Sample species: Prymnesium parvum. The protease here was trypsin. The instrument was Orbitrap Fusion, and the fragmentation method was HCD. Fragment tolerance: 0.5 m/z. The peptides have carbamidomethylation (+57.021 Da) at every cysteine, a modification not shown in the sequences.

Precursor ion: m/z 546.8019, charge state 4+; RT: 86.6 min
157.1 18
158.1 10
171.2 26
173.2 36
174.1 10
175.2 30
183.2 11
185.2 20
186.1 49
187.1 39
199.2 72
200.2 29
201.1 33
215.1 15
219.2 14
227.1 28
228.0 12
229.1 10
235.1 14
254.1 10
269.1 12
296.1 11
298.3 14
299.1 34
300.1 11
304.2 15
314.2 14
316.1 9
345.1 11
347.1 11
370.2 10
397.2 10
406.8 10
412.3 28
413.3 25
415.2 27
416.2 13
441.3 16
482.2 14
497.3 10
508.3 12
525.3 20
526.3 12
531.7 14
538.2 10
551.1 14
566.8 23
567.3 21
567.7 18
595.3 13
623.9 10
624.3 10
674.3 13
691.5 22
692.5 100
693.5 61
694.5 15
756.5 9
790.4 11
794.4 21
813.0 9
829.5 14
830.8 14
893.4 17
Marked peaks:
  175.2 y1
  345.1 y3
  173.2 y3²⁺
  595.3 y5
  692.5 y6
  829.5 y7
  566.8 y10²⁺
  227.1 b2
  298.3 b3
  412.3 b4
  525.3 b5
  157.1 y1-H2O
  441.3 y4-NH3
  508.3 b5-NH3
  199.2 a2
  497.3 a5
  674.3 y12²⁺ or y6-H2O
Candidate: LLANLPTDTIATMHPHLVAR
Match confidence: 99%
Other candidates: none close
Modified residues: none; Elemental formula: C97H162N28O27S; Explained intensity: 36%; Backbone bonds with an ion: 10 of 19; Species: Prymnesium parvum